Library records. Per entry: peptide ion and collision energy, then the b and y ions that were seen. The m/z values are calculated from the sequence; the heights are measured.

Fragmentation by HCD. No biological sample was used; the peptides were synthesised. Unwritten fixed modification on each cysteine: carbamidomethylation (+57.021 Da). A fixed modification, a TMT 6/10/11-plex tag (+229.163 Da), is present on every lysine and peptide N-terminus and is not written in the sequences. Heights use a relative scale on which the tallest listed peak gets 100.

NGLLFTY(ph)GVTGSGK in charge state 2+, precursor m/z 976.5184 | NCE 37
344.213(36) = b1+
376.276(80) = y1+
401.235(51) = b2+
433.297(29) = y2+
514.319(100) = b3+
520.329(20) = y3+
577.351(43) = y4+
627.403(79) = b4+
678.398(46) = y5+
774.471(34) = b5+
777.467(8) = y6+
834.488(32) = y7+
875.519(17) = b6+
1077.518(11) = y8+
1118.548(5) = b7+
1175.570(6) = b8+
1178.566(13) = y9+
1274.638(8) = b9+
1325.634(17) = y10+
1438.718(5) = y11+
1608.824(4) = y13+

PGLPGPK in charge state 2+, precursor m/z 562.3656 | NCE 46
314.205(2) = y4++
327.223(2) = b1+
376.276(14) = y1+
384.244(62) = b2+
473.328(42) = y2+
497.328(36) = b3+
530.350(24) = y3+
594.381(1) = b4+
627.403(100) = y4+
651.403(6) = b5+
740.487(3) = y5+
797.508(2) = y6+

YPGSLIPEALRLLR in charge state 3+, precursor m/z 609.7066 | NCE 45
175.119(60) = y1+
288.203(6) = y2+
335.740(2) = y5++
371.258(18) = y6++
393.234(90) = b1+
401.287(12) = y3+
484.306(21) = y8++
490.286(4) = b2+
540.848(4) = y9++
547.308(29) = b3+
557.388(1) = y4+
597.390(1) = y10++
634.340(100) = b4+
640.906(1) = y11++
669.417(4) = y12++
670.472(1) = y5+
713.916(2) = b11++
717.943(19) = y13++
741.509(7) = y6+
747.424(34) = b5+
770.458(1) = b12++
860.508(7) = b6+
870.552(3) = y7+
967.605(35) = y8+
1080.689(4) = y9+
1193.773(1) = y10+
1280.805(1) = y11+
1337.826(2) = y12+

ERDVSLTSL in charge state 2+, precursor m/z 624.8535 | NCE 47
132.102(93) = y1+
219.134(100) = y2+
320.182(5) = y3+
359.213(42) = b1+
365.208(23) = b4++
408.724(100) = b5++
465.266(26) = b6++
515.314(19) = b2+
515.790(12) = b7++
630.341(35) = b3+
729.409(12) = b4+
816.441(33) = b5+
890.494(5) = y8+
929.525(7) = b6+

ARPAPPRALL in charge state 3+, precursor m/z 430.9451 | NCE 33
132.102(24) = y1+
229.158(100) = b2++
245.186(9) = y2+
277.684(3) = b3++
301.207(10) = b1+
313.203(38) = b4++
333.719(33) = y6++
361.729(16) = b5++
410.256(4) = b6++
417.763(6) = y8++
457.308(12) = b2+
472.324(3) = y4+
488.306(3) = b7++
495.814(1) = y9++
523.825(2) = b8++
554.361(3) = b3+
569.377(41) = y5+
625.398(1) = b4+
666.430(60) = y6+
722.451(1) = b5+
737.467(5) = y7+
834.520(28) = y8+

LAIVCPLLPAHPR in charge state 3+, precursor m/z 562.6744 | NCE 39
175.119(4) = y1+
205.119(2) = y3++
272.172(16) = y2+
289.164(15) = y5++
343.254(6) = b1+
345.706(2) = y6++
409.231(7) = y3+
414.291(25) = b2+
450.774(1) = y8++
480.268(7) = y4+
527.375(59) = b3+
577.320(100) = y5+
626.444(55) = b4+
690.405(18) = y6+
786.474(32) = b5+
803.489(4) = y7+
883.527(2) = b6+
900.541(16) = y8+
996.611(4) = b7+
1060.572(1) = y9+

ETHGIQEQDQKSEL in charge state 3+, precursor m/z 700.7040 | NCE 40
132.102(2) = y1+
299.163(66) = b3++
327.674(100) = b4++
359.213(19) = b1+
384.216(13) = b5++
448.245(17) = b6++
460.260(33) = b2+
512.767(8) = b7++
597.319(23) = b3+
634.309(2) = b9++
654.341(61) = b4+
705.434(15) = y4+
767.425(21) = b5+
833.493(13) = y5+
895.484(5) = b6+
948.520(13) = y6+
1024.526(3) = b7+
1076.578(6) = y7+
1205.621(5) = y8+
1333.680(2) = y9+

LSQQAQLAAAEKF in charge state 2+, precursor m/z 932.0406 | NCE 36
343.254(100) = b1+
430.286(63) = b2+
523.344(97) = y2+
558.345(73) = b3+
652.387(46) = y3+
686.403(80) = b4+
723.424(59) = y4+
757.441(61) = b5+
794.461(66) = y5+
849.501(20) = b12++
865.498(68) = y6+
885.499(86) = b6+
978.582(37) = y7+
998.583(51) = b7+
1069.620(45) = b8+
1106.641(21) = y8+
1140.657(30) = b9+
1177.678(27) = y9+
1211.695(13) = b10+
1305.736(9) = y10+
1340.737(13) = b11+
1433.795(5) = y11+
1520.827(15) = y12+

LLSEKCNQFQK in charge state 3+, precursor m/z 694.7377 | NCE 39
343.254(100) = b1+
376.276(81) = y1+
456.338(43) = b2+
504.334(44) = y2+
515.339(13) = b5++
543.370(17) = b3+
595.354(14) = b6++
651.403(42) = y3+
652.376(36) = b7++
672.413(29) = b4+
705.900(17) = y7++
716.405(36) = b8++
770.421(12) = y8++
779.461(17) = y4+
789.939(13) = b9++
813.937(28) = y9++
853.969(13) = b10++
870.479(36) = y10++
893.504(18) = y5+
1053.535(17) = y6+

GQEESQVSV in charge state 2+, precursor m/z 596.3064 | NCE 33
118.086(8) = y1+
205.118(55) = y2+
415.250(9) = b2+
544.293(29) = b3+
673.335(47) = b4+
760.367(25) = b5+
888.426(100) = b6+
987.494(33) = b7+

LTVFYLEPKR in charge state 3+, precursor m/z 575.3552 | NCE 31
175.119(20) = y1+
315.218(100) = y3++
343.254(16) = b1+
379.740(4) = y4++
436.282(3) = y5++
444.302(5) = b2+
517.813(4) = y6++
543.370(13) = b3+
591.348(5) = y7++
629.430(7) = y3+
640.882(5) = y8++
690.439(26) = b4+
691.406(30) = y9++
758.472(3) = y4+
775.473(15) = b9++
853.502(26) = b5+
871.556(4) = y5+
966.586(8) = b6+
1034.620(3) = y6+
1095.629(21) = b7+
1181.688(3) = y7+